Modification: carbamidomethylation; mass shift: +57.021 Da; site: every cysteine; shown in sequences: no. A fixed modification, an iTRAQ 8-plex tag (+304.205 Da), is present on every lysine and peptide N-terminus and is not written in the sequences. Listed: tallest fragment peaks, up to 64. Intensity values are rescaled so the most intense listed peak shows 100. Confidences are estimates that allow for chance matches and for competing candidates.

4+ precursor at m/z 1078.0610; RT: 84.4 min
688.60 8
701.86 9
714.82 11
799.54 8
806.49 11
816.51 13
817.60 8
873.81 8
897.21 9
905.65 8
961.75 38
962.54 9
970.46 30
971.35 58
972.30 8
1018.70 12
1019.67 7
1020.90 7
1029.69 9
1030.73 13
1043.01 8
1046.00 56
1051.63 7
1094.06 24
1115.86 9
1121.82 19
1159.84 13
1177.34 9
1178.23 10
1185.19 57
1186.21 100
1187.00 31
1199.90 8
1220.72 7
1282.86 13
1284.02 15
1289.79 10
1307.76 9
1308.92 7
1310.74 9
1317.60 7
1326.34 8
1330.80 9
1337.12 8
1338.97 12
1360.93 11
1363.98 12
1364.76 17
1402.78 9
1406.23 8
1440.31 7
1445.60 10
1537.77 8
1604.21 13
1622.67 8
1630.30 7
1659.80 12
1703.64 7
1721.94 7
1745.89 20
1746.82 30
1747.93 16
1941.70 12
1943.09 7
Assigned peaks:
mz,ion
970.46,b12^2
1745.89,y15
1159.84,y10
1282.86,b18^2
816.51,y7
1030.73,y9
1018.70,b6
806.49,b4
1445.60,y23^2
1289.79,b9-H2O
1402.78,b10-H2O
1307.76,b9
873.81,y15^2
905.65,b5
688.60,y6
817.60,y7+i
799.54,y7-NH3
1326.34,b19^2
1220.72,b8
1308.92,b9+i
1019.67,b6+i
Proposed sequence: CVLEVISDSLSKPSPM(+15.99)PVSPECLETLQGDERVL (uncertain, 60%) or CVLEVISDSLSKP(+15.99)SPMPVSPECLETLQGDERVL (outside chance, 15%) or CVLEVISDSLSKPSP(+15.99)MPVSPECLETLQGDERVL (outside chance, 15%) or something else (outside chance, 10%)
The fragments leave the site open.

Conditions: Species sampled: Rattus rattus. Experimental condition: material: INS-1E insulinoma cells; strain: INS-1E. The digesting enzyme was trypsin. Which instrument and fragmentation? LTQ Orbitrap Velos and CID. Low-resolution MS/MS; allow 0.5 m/z on fragment masses.